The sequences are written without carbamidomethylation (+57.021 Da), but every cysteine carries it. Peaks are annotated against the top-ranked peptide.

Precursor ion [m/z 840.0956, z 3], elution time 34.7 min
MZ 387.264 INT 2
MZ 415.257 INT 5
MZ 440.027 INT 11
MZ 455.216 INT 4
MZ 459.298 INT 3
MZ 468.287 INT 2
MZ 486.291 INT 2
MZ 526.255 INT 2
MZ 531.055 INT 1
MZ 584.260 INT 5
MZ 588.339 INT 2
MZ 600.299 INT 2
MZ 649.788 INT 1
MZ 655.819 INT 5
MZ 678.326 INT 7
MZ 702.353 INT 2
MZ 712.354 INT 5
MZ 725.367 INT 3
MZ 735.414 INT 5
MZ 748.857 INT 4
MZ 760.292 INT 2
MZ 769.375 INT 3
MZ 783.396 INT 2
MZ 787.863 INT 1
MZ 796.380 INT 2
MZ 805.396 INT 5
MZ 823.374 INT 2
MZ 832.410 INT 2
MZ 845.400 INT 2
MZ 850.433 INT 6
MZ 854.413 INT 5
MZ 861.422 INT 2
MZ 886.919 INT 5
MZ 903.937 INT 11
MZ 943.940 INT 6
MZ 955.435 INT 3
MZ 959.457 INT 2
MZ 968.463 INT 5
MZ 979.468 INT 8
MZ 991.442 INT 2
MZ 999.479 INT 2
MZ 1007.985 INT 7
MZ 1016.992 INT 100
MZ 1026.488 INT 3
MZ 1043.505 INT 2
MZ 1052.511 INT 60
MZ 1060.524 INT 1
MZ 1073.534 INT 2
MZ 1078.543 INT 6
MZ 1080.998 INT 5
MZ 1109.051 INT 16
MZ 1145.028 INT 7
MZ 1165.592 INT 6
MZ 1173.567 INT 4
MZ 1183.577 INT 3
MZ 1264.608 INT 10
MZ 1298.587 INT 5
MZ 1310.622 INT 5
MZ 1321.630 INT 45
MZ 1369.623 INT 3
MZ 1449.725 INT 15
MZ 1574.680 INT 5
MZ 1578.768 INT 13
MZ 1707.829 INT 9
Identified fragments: 459.298 = y4, 588.339 = y5, 735.414 = y6, 850.433 = y7, 979.468 = y8, 1078.543 = y9, 1264.608 = y11, 1321.630 = y12, 1449.725 = y13, 725.367 = y13^2, 1578.768 = y14, 1707.829 = y15, 854.413 = y15^2, 903.937 = y16^2, 968.463 = y17^2, 1016.992 = y18^2, 1052.511 = y19^2, 1109.051 = y20^2, 1165.592 = y21^2, 415.257 = b4, 486.291 = b5, 1060.524 = y9-H2O, 845.400 = y15-H2O^2, 959.457 = y17-H2O^2, 1007.985 = y18-H2O^2, 1043.505 = y19-H2O^2, 468.287 = b5-H2O, 712.354 = b14-NH3^2, 387.264 = a4, 455.216 = internal PEVE, 584.260 = internal PEVEE
Proposed sequence: STLIAPEVEEKGGEVEDFEQLAK
Probability: 0.99
Alternative assignments: nothing close
Elemental formula: C110H176N26O41
Matched intensity: 76%
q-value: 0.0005
Neutral mass: 2517.265 Da
Stretches of unproven order: S1-T2, G13-E14, Q20-K23

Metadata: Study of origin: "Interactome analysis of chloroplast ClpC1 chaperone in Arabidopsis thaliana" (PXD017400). Sample organism: Arabidopsis thaliana. Strep-Tactin XT affinity purification, SDS-PAGE, 6 gel slices per lane, in-gel trypsin digestion, nanoLC C18 100 min gradient, Q Exactive data-dependent MS/MS. Conditions of this sample: material: rosette leaf, StrepTactin affinity eluate. The protease used was trypsin. These spectra were measured on Q Exactive.